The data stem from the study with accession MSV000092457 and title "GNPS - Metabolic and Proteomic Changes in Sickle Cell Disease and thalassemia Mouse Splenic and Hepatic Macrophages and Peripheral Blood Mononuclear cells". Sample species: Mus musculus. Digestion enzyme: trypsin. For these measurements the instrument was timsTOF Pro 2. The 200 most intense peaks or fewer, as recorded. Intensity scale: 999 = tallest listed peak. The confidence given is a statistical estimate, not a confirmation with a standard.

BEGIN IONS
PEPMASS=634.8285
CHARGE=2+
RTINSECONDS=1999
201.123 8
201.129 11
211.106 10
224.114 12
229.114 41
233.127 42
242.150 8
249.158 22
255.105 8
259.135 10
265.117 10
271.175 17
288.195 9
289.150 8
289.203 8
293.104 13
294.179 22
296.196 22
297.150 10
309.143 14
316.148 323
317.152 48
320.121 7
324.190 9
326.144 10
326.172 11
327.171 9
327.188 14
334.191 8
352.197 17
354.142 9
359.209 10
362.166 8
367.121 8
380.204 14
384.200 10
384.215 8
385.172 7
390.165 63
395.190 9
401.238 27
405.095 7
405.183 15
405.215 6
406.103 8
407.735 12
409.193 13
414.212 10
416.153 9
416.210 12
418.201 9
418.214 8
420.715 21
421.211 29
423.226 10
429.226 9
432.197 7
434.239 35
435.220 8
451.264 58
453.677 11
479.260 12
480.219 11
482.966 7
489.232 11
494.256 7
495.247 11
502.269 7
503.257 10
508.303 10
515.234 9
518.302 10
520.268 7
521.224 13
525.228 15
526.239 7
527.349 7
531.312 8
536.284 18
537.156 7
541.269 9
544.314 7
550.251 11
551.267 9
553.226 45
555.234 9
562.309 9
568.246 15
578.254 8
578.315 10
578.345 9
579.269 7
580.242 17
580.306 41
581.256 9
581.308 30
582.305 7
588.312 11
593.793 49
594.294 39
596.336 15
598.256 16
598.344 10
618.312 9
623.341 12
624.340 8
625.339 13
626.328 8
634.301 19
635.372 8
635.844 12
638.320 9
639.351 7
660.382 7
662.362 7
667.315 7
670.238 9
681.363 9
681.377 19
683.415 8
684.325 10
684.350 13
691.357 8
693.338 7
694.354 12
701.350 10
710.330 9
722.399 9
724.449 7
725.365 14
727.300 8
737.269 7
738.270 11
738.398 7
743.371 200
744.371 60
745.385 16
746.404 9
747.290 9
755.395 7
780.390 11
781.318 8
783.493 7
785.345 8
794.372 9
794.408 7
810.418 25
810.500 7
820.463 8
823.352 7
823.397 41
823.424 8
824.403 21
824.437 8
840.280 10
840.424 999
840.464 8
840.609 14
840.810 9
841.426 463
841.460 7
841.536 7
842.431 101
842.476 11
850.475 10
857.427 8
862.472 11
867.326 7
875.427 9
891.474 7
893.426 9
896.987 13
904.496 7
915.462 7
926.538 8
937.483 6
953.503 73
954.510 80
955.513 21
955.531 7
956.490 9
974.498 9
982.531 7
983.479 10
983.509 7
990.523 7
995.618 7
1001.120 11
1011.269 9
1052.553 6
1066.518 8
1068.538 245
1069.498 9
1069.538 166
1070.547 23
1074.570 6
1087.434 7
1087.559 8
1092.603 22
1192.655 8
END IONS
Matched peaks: 451.26 (y3) | 580.31 (y4) | 743.37 (y5) | 840.42 (y6) | 420.72 (y6²⁺) | 953.50 (y7) | 1068.54 (y8) | 201.12 (b2) | 316.15 (b3) | 429.23 (b4) | 271.18 (y2-NH3) | 434.24 (y3-NH3) | 725.37 (y5-H2O) | 823.40 (y6-NH3) | 401.24 (a4) | 326.17 (internal DIP) | 390.17 (internal PYE) | 489.23 (internal DIPY) | 553.23 (internal PYEY) | 317.15 (b3 13C) | 581.31 (y4 13C) | 744.37 (y5 13C) | 824.40 (y6-NH3 13C) | 954.51 (y7 13C) | 955.51 (y7 13C2) | 1069.54 (y8 13C) | 1070.55 (y8 13C2)
Suggested sequence: SLDIPYEYLR [0.95]; or SLDLPYEYLR [0.05]
Molecular formula: C59H89N13O18
Error: -1.9 ppm
Intensity explained: 53%
Bonds covered: 6 of 9
Neutral mass: 1267.642 Da
Order not fixed by the main ion series: S1-L2, Y8-R10